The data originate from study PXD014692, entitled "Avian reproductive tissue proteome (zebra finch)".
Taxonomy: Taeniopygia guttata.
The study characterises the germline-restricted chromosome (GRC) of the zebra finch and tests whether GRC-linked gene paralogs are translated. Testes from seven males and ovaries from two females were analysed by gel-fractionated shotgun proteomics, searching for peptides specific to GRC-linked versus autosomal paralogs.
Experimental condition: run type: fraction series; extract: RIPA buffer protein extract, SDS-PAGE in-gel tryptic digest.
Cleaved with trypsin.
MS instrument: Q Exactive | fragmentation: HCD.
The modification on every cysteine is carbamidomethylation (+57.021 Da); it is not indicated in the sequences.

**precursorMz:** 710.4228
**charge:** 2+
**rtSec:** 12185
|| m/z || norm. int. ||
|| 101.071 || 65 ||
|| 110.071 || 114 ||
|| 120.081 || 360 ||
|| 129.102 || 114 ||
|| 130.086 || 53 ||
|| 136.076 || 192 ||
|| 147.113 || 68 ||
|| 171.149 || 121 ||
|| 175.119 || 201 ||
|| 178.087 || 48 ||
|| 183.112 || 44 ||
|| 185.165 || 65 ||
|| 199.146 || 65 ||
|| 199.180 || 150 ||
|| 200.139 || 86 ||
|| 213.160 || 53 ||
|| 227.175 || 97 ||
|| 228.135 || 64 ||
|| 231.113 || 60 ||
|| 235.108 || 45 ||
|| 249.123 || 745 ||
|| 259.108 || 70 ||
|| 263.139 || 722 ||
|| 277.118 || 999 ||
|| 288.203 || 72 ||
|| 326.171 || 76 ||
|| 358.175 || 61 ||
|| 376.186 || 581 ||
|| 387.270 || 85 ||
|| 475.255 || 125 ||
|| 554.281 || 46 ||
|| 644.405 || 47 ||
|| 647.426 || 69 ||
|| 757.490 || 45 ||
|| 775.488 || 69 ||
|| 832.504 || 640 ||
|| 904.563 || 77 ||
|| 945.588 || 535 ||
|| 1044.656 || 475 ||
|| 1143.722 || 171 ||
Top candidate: [Acetyl]-AYVVLGQFLVLR, probability 70%
Fragment annotation: b2 at 277.12; a2 at 249.12; internal YV at 263.14; y7 at 832.50; b3 at 376.19; y8 at 945.59; y9 at 1044.66; imm(F) at 120.08; y1 at 175.12; imm(Y) at 136.08; y10 at 1143.72; b4 at 475.26; internal VV-CO at 171.15; y3 at 387.27; y2 at 288.20; b2-H2O at 259.11; y5 at 647.43; y6 at 775.49; internal VV at 199.15; imm(Q) at 101.07; internal VL-CO at 185.17; b3-H2O at 358.18; internal VL at 213.16